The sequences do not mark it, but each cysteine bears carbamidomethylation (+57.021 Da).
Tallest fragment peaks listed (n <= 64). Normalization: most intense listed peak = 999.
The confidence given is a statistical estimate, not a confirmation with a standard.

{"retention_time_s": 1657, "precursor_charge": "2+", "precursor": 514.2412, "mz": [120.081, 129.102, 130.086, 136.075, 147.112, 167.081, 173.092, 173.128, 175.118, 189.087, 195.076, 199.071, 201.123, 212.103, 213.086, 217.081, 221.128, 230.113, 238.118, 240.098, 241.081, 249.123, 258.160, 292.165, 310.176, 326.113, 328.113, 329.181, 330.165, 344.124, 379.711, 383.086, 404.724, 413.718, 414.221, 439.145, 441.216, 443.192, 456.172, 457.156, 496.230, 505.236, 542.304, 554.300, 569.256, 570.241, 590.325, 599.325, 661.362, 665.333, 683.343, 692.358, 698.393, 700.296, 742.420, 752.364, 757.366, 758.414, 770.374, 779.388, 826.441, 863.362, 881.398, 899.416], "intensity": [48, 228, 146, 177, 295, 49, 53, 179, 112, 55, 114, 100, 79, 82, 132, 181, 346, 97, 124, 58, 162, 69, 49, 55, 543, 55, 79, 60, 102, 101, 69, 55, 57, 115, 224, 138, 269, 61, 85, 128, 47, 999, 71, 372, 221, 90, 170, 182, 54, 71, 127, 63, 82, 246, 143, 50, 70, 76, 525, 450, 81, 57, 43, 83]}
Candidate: QESELMYK
Confidence: 0.99
Mods: none
Precursor mass error: -1.3 ppm
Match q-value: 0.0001
From protein: MICAL-like protein 2 (MICALL2, Q8IY33)
Species: Homo sapiens
Stretches of unproven order: none
Ions assigned: 129.102: y1-H2O, 130.086: y1-NH3, 136.075: Imm-Y, 147.112: y1, 189.087: int(ES-CO), 199.071: int(ES-H2O), 217.081: int(ES), 230.113: a2, 240.098: b2-H2O, 241.081: b2-NH3, 292.165: y2-H2O, 310.176: y2, 328.113: b3-NH3, 330.165: int(SEL), 441.216: y3, 456.172: b4-H2O, 457.156: b4-NH3, 505.236: p-H2O^2, 554.300: y4, 569.256: b5-H2O, 570.241: b5-NH3, 665.333: y5-H2O, 683.343: y5, 700.296: b6-H2O, 752.364: y6-H2O, 770.374: y6, 863.362: b7-H2O, 881.398: y7-H2O, 899.416: y7

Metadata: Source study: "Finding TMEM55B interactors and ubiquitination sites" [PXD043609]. Biological source: Homo sapiens. Recorded for this sample: strain: U2OS; material: cells; genotype: overexpression of TMEM55B-GFP; extract: GFP immunoprecipitation, gel bands. Peptides were generated by digestion with trypsin. The peptide ions were fragmented by HCD; the mass spectrometer was Orbitrap Fusion Lumos.